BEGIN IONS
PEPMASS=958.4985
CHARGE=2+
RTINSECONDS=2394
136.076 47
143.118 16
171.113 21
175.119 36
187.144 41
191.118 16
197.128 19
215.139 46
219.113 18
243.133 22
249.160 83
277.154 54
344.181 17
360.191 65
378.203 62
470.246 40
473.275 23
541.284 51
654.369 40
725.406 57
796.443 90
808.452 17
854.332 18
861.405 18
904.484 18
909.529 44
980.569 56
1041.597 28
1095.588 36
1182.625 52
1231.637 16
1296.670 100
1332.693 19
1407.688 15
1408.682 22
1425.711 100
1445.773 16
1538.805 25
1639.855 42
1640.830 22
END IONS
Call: YITIENSDALAALAGHTR, 0.99
Molecular formula: C83H134N24O28 | Monoisotopic mass: 1914.9799 Da | Error: +1.3 ppm | Matched intensity: 86% | Cleavages seen: 15 of 17 | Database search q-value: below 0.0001 | Neutral mass: 1914.982 Da
Fragment assignments: 136.076 is immonium Y, 175.119 is y1, 187.144 is int(IT-CO), 197.128 is int(IT-H2O), 215.139 is int(IT), 243.133 is int(IE), 249.160 is a2, 277.154 is b2, 344.181 is int(TIE), 360.191 is b3-H2O, 378.203 is b3, 470.246 is y4, 473.275 is b4-H2O, 541.284 is y5, 654.369 is y6, 725.406 is y7, 796.443 is y8, 909.529 is y9, 980.569 is y10, 1095.588 is y11, 1182.625 is y12, 1296.670 is y13, 1407.688 is y14-H2O, 1408.682 is y14-NH3, 1425.711 is y14, 1538.805 is y15, 1639.855 is y16, 1640.830 is b16

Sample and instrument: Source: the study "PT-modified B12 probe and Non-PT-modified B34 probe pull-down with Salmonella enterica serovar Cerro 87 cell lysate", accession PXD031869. Sample: Salmonella enterica subsp. enterica serovar Cerro. Sample details: strain: Cerro 87; material: cell lysate pull-down; medium: LB; treatment: PT-modified DNA probe B12 pull-down. The protease here was trypsin. Instrument | Q Exactive.